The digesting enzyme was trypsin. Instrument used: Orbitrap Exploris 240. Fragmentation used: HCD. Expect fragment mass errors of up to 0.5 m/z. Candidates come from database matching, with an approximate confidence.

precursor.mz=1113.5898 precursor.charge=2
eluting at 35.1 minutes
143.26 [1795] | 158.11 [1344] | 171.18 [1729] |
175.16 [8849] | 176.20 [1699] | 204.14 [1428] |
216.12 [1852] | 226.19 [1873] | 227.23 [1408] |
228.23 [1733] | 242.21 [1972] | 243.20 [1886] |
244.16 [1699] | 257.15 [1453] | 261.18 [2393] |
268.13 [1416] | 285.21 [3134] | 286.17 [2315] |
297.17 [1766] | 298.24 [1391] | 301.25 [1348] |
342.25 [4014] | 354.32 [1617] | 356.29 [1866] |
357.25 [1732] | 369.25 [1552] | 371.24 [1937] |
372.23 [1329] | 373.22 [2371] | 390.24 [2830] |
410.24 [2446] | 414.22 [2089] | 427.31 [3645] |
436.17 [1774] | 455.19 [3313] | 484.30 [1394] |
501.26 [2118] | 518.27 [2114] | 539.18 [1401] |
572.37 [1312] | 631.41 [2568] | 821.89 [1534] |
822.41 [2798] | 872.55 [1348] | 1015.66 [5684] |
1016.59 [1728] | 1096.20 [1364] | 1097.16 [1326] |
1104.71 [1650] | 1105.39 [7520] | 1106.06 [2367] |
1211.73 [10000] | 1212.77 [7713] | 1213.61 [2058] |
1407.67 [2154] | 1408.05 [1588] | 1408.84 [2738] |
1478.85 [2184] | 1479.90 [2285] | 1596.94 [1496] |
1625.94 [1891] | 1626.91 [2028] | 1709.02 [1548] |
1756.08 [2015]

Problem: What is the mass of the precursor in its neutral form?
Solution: Neutral mass: 2225.165 Da; formula: (m/z − 1.00728) × 2.

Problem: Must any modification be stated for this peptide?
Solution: No reportable modification.

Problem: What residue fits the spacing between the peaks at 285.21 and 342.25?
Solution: That is a gap of 57.04, so it matches glycine (G) (residue mass 57.02).

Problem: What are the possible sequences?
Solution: GLNGLEFAGRPQNLQLQSQR [high]

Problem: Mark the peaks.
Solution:
a2: 143.26
y1-NH3: 158.11
b2: 171.18
y1: 175.16
a3: 257.15
b3-NH3: 268.13
b3: 285.21
b4: 342.25
y3-NH3: 373.22
y3: 390.24
a5: 427.31
b5: 455.19
y4-NH3: 501.26
y4: 518.27
y5: 631.41
y7: 872.55
b10: 1015.66
b10 iso1: 1016.59
precursor-H2O 2+: 1104.71
y10: 1211.73
y10 iso1: 1212.77
y13-NH3: 1478.85
y13-NH3 iso1: 1479.90
y14-NH3: 1625.94
y14-NH3 iso1: 1626.91
b16: 1709.02

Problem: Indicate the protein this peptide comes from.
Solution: Hexamerin 110 (Hex110, A0A7M6UMR7), residues 317 to 336.

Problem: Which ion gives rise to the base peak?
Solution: The peak at m/z 1211.73 is the ion y10, which here means the last 10 residues (PQNLQLQSQR), charge 1+.

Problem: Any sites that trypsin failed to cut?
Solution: Missed cleavages: none.